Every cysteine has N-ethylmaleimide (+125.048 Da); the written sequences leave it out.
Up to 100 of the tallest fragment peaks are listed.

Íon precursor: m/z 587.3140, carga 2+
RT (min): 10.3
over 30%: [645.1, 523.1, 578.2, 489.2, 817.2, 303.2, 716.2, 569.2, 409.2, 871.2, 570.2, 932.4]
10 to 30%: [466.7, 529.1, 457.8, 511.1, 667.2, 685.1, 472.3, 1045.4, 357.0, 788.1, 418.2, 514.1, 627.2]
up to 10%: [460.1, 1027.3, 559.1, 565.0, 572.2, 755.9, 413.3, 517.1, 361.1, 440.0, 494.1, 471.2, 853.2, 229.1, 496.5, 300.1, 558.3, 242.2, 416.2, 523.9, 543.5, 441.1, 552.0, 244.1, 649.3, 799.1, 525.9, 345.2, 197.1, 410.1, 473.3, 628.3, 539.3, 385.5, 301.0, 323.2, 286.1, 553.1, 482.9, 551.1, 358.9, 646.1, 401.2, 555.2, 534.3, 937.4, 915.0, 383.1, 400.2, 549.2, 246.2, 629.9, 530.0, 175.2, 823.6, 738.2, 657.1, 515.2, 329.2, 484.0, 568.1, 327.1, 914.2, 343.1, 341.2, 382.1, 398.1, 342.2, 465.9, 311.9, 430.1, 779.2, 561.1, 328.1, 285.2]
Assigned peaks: y2 303.2 | b4 357.0 | y8^2 409.2 | y3 418.2 | a5 430.1 | b5-H2O 440.0 | y9-H2O^2 or b5 457.8 | y9^2 466.7 | y4 489.2 | b6-H2O 511.1 | b11^2 or y10-H2O^2 514.1 | y10^2 523.1 | b6 529.1 | b6 13C 530.0 | y11^2 559.1 | b7-H2O 568.1 | prec-H2O^2 578.2 | y6-H2O 627.2 | y6-H2O 13C 628.3 | y6 645.1 | y6 13C 646.1 | b8-H2O 667.2 | b8 685.1 | y7 716.2 | b9-H2O 738.2 | y8 817.2 | b10-H2O 853.2 | b10 871.2 | y9 932.4 | b11 1027.3 | y10 1045.4
Matches:
  GALDTAGVADRK (0.99)
Modifications: none
Matched intensity: 65%
Bond coverage: 10 of 11
Order not shown by the fragments: G7-V8

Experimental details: Proteins were proteolysed with trypsin. The measurements used Orbitrap Fusion Lumos as the mass spectrometer and CID for fragmentation. The fragment scans are low resolution (about ±0.5 m/z).